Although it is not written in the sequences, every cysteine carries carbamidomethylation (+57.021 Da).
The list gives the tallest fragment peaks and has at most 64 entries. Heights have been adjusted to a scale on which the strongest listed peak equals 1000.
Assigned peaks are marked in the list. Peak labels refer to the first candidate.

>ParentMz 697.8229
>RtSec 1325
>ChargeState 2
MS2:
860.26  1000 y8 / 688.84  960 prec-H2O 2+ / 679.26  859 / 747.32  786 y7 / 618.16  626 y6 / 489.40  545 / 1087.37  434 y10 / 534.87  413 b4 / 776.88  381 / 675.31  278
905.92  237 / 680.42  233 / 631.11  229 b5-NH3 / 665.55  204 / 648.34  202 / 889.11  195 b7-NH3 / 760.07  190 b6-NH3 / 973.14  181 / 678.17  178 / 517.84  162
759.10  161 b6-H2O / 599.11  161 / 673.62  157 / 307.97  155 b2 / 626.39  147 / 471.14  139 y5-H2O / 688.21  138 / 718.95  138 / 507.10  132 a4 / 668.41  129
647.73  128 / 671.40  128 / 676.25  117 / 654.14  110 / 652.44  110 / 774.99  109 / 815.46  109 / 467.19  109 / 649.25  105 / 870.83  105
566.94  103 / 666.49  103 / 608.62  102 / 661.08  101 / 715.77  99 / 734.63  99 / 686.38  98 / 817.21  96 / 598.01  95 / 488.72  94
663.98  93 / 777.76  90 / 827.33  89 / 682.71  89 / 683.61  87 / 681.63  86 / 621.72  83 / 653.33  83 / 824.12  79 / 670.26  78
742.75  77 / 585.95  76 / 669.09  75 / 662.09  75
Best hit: CM(ox)NLLEEPTSGK (confident)
Formula: C56H95N15O22S2; Calculated monoisotopic mass: 1393.6218 Da; Error: +6.8 ppm; Share of listed intensity explained: 42%; Bond coverage: 4 of 11; Organism: Trichococcus patagoniensis; Precursor neutral mass: 1393.631 Da; Order not shown by the fragments: C1-M2, N3-L4, E7-K12

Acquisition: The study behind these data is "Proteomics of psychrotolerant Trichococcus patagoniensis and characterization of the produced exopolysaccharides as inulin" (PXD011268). This sample is of Trichococcus patagoniensis origin. Sample conditions: strain: DSM 18806T; material: cells; treatment: growth at 0 °C; extract: French press lysate, in-gel tryptic digest; fraction: gel slice d. The proteins underwent trypsin digestion. Instrument: LTQ Orbitrap (fragmentation by CID). Low-resolution MS/MS; allow 0.5 m/z on fragment masses.